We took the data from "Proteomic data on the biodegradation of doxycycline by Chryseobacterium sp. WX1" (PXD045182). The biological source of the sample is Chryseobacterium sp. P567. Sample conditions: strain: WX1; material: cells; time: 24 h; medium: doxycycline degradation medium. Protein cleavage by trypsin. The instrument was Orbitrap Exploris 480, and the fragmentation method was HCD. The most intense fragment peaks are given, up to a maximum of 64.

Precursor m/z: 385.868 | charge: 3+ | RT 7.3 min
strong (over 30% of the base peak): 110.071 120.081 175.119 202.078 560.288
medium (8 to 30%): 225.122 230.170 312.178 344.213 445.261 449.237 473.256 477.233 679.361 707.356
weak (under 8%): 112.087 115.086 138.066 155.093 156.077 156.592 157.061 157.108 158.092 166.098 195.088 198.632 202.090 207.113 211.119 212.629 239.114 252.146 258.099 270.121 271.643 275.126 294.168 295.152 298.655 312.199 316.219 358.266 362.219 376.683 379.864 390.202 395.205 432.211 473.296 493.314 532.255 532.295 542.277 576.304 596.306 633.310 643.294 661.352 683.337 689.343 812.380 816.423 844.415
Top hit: [+229.1629]-NESFHHR 0.99
PTMs: a TMT 6/10/11-plex tag on the N-terminus
Calculated monoisotopic mass: 1154.5784 Da
Bond coverage: 6 of 6
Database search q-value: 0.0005
Protein: MarR family transcriptional regulator (EU348_21755, A0A411DTE2)
Observed mass: 1154.582 Da
Stretches of unproven order: none
Annotation:
| m/z | ion |
|---|---|
| 110.071 | H immonium |
| 112.087 | R-NH3 immonium |
| 120.081 | F immonium |
| 156.592 | y2++ |
| 157.108 | y1-H2O |
| 158.092 | y1-NH3 |
| 175.119 | y1 |
| 225.122 | y3++ |
| 230.170 | intact tag |
| 275.126 | HH internal |
| 294.168 | y2-H2O |
| 295.152 | y2-NH3 |
| 298.655 | y4++ |
| 312.178 | y2 |
| 316.219 | a1 |
| 344.213 | b1 |
| 379.864 | prec-H2O+++ |
| 432.211 | y3-NH3 |
| 445.261 | a2 |
| 449.237 | y3 |
| 473.256 | b2 |
| 532.295 | a3 |
| 542.277 | b3-H2O |
| 560.288 | b3 |
| 596.306 | y4 |
| 679.361 | a4 |
| 683.337 | y5 |
| 689.343 | b4-H2O |
| 707.356 | b4 |
| 812.380 | y6 |
| 816.423 | a5 |
| 844.415 | b5 |